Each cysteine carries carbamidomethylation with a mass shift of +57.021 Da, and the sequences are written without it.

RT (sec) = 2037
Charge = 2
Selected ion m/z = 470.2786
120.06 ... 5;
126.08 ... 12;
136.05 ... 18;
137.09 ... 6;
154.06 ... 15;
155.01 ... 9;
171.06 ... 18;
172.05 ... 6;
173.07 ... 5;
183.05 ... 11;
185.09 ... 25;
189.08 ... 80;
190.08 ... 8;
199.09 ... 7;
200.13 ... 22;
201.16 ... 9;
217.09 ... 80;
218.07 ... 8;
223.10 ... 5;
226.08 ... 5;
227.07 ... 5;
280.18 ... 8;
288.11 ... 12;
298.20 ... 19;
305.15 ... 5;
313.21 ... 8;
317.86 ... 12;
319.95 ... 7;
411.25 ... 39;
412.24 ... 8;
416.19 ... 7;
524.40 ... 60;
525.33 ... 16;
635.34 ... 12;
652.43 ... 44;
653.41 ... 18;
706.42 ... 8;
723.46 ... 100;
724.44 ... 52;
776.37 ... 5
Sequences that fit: {"SEAQIILR(+10.01)": "confident"}
Modifications: a heavy SILAC label on R8
Monoisotopic mass: 938.5424 Da
Error: +0.2 ppm
Bond coverage: 6 of 7
From protein: NADPH-dependent alpha-keto amide reductase (YDL124W, Q07551)
Residues: 239-246
Neutral mass: 938.543 Da
Identified fragments:
185.09,y1
189.08,a2
199.09,b2-H2O
217.09,b2
280.18,y2-H2O
288.11,b3
298.20,y2
411.25,y3
412.24,y3 13C
416.19,b4
524.40,y4
525.33,y4 13C
635.34,y5-NH3
652.43,y5
653.41,y5 13C
706.42,y6-NH3
723.46,y6
724.44,y6 13C

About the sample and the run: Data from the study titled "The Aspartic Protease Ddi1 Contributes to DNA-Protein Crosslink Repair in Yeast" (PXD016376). Material from Saccharomyces cerevisiae was analysed. Sample conditions: material: chromatin fraction. The enzyme used for digestion was trypsin. Mass spectrometer: Orbitrap Fusion. Fragmentation method: HCD. Fragment masses are of low resolution, good to about 0.5 m/z.